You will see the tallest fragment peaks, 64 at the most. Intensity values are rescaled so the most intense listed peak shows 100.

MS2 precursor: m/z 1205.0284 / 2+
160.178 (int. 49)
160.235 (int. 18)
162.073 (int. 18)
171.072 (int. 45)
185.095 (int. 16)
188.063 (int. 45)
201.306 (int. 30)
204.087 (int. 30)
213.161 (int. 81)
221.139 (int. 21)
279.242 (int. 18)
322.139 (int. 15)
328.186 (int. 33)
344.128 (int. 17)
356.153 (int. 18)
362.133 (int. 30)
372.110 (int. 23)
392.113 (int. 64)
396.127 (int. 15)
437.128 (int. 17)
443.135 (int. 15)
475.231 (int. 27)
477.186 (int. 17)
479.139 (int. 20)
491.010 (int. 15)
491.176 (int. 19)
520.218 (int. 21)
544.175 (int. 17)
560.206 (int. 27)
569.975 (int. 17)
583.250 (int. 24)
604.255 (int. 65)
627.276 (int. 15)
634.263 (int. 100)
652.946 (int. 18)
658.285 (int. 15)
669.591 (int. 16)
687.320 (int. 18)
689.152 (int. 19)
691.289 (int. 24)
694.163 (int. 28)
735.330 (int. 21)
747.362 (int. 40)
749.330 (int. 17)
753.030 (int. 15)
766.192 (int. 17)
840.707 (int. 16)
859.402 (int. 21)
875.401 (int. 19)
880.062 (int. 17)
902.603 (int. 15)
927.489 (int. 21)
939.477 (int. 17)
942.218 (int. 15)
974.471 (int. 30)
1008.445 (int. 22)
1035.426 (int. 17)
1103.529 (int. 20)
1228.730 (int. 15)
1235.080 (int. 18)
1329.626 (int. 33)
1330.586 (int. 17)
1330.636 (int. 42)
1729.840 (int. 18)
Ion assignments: 520.218 = y4+ | 634.263 = y5+ | 747.362 = y6+ | 875.401 = y7+ | 974.471 = y8+ | 1103.529 = y9+ | 1329.626 = y11+ | 859.402 = y15++ | 213.161 = b2+ | 328.186 = b3+ | 475.231 = b4+ | 604.255 = b5+ | 691.289 = b6+ | 735.330 = y13-H2O++ | 392.113 = int. DM(ox)E | 1330.636 = y11+ isotope
Matches:
- IVDM(ox)ESTEGTPEEVQLNDEEK via the M+1 peak - 99%
Mods: oxidation on M4
Bonds covered: 12 of 20

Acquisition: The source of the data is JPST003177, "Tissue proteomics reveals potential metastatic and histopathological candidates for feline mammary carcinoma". The study profiles the tissue proteome of feline mammary carcinoma to find candidate markers of metastasis and of histological grade and type. Tumour tissues from cats with metastatic and non-metastatic carcinoma, of various grades and types, were analysed by shotgun LC-MS/MS, with control tissues for comparison. Most samples were injected several times. Peptides were generated by digestion with trypsin.